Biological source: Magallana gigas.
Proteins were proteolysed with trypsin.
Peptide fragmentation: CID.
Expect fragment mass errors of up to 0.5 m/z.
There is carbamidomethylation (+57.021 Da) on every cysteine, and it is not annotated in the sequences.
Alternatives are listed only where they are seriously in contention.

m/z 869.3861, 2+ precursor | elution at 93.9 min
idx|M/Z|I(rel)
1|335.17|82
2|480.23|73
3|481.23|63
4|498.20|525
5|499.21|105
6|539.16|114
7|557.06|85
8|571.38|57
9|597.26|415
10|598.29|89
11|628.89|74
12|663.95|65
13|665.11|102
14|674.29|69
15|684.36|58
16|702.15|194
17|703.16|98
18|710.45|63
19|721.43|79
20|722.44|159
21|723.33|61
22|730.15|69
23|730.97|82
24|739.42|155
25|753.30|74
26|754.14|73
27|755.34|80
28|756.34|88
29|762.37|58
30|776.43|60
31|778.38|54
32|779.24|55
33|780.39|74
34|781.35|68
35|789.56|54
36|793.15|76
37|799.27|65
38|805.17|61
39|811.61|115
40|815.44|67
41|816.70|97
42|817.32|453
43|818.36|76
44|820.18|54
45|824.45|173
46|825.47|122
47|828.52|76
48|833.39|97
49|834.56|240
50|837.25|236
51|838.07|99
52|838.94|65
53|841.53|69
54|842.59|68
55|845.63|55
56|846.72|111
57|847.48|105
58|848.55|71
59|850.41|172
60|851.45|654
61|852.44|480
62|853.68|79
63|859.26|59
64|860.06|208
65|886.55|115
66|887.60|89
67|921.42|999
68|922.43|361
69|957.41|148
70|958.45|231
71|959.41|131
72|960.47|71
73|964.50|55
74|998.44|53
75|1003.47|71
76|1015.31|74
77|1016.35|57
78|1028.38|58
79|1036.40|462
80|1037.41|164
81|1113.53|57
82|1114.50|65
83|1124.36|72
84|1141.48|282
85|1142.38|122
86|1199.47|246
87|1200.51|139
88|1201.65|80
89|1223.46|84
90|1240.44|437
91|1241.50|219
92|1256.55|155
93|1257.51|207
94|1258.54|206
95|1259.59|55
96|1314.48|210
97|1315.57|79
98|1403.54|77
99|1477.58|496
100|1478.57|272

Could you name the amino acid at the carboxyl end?
Arginine, written R.

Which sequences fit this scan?
#1 LM(ox)YDYDPNLVYCR (prob. 0.99)

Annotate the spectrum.
  335.17 y2
  480.23 y3-H2O
  498.20 y3
  499.21 y3 isotope
  539.16 b4
  597.26 y4
  598.29 y4 isotope
  674.29 a5
  684.36 b5-H2O
  702.15 b5
  703.16 b5 isotope
  710.45 y5
  739.42 y11^2+
  799.27 b6-H2O
  817.32 b6
  818.36 b6 isotope
  824.45 y6
  921.42 y7
  922.43 y7 isotope
  1028.38 b8
  1036.40 y8
  1037.41 y8 isotope
  1113.53 a9
  1124.36 b9-NH3
  1141.48 b9
  1142.38 b9 isotope
  1199.47 y9
  1200.51 y9 isotope
  1223.46 b10-NH3
  1240.44 b10
  1241.50 b10 isotope
  1314.48 y10
  1315.57 y10 isotope
  1403.54 b11
  1477.58 y11
  1478.57 y11 isotope